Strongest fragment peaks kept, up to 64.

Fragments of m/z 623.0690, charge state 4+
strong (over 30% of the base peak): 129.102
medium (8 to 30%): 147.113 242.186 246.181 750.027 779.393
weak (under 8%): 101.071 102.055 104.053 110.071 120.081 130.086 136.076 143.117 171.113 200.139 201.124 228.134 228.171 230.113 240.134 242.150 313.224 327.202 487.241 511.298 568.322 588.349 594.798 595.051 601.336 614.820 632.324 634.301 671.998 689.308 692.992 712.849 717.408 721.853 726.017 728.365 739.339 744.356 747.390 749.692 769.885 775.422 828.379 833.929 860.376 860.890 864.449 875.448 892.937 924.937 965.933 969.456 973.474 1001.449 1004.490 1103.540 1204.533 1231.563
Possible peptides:
#1 IKAVTQKGNAM(ox)VEEGHFAAEDVK as its M+1 isotope, probability 0.99
Calculated monoisotopic mass: 2487.2428 Da; Intensity explained: 62%
Assigned peaks:
* 101.071 = Imm-Q
* 102.055 = Imm-E
* 104.053 = Imm-M
* 110.071 = Imm-H
* 120.081 = Imm-F
* 129.102 = y1-H2O
* 130.086 = y1-NH3
* 147.113 = y1
* 228.171 = y2-H2O
* 242.186 = b2
* 246.181 = y2
* 313.224 = b3
* 487.241 = y9 2+
* 632.324 = y6
* 692.992 = y19 3+
* 726.017 = y20 3+
* 739.339 = y13 2+
* 749.692 = y21 3+
* 750.027 = y21 3+ isotope
* 779.393 = y7
* 860.376 = y16 2+
* 973.474 = y9
* 1231.563 = y11

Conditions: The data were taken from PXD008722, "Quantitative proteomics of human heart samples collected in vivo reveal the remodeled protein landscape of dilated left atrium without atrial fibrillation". The sample comes from Homo sapiens. Experimental condition: material: right atrium biopsy; clinical group: mitral valve regurgitation; fraction: 6. Digestion enzyme: trypsin. Note that the data were acquired on Q Exactive with HCD fragmentation.